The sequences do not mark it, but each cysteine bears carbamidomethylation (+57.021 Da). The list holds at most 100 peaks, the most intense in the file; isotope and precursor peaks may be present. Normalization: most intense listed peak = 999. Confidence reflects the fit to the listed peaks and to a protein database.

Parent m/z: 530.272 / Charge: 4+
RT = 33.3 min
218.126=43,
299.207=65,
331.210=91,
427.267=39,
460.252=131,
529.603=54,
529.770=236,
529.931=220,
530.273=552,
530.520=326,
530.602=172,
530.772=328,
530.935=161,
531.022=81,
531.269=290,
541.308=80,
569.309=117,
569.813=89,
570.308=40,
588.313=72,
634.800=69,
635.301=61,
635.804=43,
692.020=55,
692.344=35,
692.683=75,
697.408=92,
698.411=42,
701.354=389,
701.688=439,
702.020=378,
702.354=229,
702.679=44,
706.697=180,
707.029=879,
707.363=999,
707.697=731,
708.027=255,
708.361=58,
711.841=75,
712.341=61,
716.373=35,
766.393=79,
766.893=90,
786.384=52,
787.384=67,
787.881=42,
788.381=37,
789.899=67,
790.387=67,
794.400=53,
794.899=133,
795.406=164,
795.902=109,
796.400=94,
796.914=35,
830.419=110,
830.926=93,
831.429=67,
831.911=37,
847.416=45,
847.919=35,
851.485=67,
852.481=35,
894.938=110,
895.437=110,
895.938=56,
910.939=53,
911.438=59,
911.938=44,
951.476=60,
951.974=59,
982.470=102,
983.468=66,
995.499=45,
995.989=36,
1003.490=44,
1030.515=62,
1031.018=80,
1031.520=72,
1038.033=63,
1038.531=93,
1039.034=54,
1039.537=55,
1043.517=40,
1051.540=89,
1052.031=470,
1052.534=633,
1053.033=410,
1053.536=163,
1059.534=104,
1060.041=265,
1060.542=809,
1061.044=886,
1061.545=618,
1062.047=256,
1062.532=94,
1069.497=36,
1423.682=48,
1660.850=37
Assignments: 530.27 precursor^4; 530.77 precursor^4 13C2; 530.52 precursor^4 13C; 1059.53 precursor^2; 331.21 z3; 531.02 precursor^4 13C3; 634.80 z12^2; 635.30 z12^2 13C; 218.13 z2; 635.80 z12^2 13C2
Likeliest peptide: LFLYEPAGTETFSVESISK - 45%; or LFLYEPAGTETFSVSEISK - 45%
Observed mass: 2117.059 Da

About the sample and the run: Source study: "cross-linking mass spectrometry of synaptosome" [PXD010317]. Organism: Mus musculus. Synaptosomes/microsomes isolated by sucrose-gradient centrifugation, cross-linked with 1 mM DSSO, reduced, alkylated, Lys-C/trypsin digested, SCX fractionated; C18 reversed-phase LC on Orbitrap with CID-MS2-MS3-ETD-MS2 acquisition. The peptides come from proteins digested with trypsin. How were the spectra acquired? On LTQ Orbitrap Elite, using ETD.